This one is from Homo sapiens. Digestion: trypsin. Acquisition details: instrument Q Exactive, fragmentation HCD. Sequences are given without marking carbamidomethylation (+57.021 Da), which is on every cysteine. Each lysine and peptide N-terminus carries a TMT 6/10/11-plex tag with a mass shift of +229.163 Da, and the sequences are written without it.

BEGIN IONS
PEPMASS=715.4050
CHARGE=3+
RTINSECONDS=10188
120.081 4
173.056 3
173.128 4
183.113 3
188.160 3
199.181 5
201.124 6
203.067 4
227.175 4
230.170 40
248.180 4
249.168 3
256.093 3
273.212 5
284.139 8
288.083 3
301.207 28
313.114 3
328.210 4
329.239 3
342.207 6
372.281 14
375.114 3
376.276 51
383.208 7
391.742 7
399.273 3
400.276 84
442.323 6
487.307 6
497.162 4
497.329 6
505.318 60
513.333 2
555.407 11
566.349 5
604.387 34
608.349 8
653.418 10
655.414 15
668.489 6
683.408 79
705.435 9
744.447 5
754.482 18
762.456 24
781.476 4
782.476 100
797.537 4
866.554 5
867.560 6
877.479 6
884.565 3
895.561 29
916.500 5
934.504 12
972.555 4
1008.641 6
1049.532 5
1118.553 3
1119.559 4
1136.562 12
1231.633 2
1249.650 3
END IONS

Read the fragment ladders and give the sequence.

The precursor sits at m/z 715.4050 with charge 3+, so the neutral mass is 2143.193 Da.

From the C-terminus, the y series, with water plus one proton (19.018) as its origin:
y1 376.276: +357.258 = K(+229.16)
y2 505.318: +129.042 = E
y3 604.387: +99.069 = V
y4 705.435: +101.048 = T
y5 762.456: +57.021 = G
y6 877.479: +115.023 = D
y7 934.504: +57.025 = G
y8 1049.532: +115.028 = D
y9 1136.562: +87.030 = S
y10 1249.650: +113.088 = L/I
Delta (MH+ - last y): 894.55 = a gap that this step does not resolve

From a start of one proton (1.007), the b ions read from the N-terminal end:
b1 301.207: +300.200 = A with the terminal +229.16
b2 400.276: +99.069 = V
b3 497.329: +97.053 = P
b4 683.408: +186.079 = W
b5 782.476: +99.068 = V
b6 895.561: +113.085 = L/I
b7 1008.641: +113.080 = L/I

The peptide in the match is AVPWVILSDGDGTVEK, at 2143.193 Da by calculation. The masses do not tell L from I, so that choice is not read from the ladders.

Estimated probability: 99%
Annotated peaks:
internal-DG	173.06
internal-LS-CO	173.13
internal-LS-H2O	183.11
internal-IL-CO	199.18
internal-LS	201.12
internal-SD	203.07
internal-IL	227.18
intact tag	230.17
a1	273.21
internal-PW	284.14
internal-DGD	288.08
b1	301.21
a2	372.28
internal-SDGD	375.11
y1	376.28
internal-VPW	383.21
b2	400.28
y2-H2O	487.31
b3	497.33
y2	505.32
y3	604.39
a4	655.41
b4	683.41
y4	705.44
y5-H2O	744.45
a5	754.48
y5	762.46
b5	782.48
a6	867.56
y6	877.48
b6	895.56
y7-H2O	916.50
y7	934.50
b7	1008.64
y8	1049.53
y9-H2O	1118.55
y9-H2O iso1	1119.56
y9	1136.56
y10-H2O	1231.63
y10	1249.65
Further peaks fit a co-eluting peptide: VLLIESLATMEPDSRPELQEK/4 at m/z 714.90, with b2 442.32, b3 555.41, b4 668.49, b5 797.54, b6 884.57, y6 972.56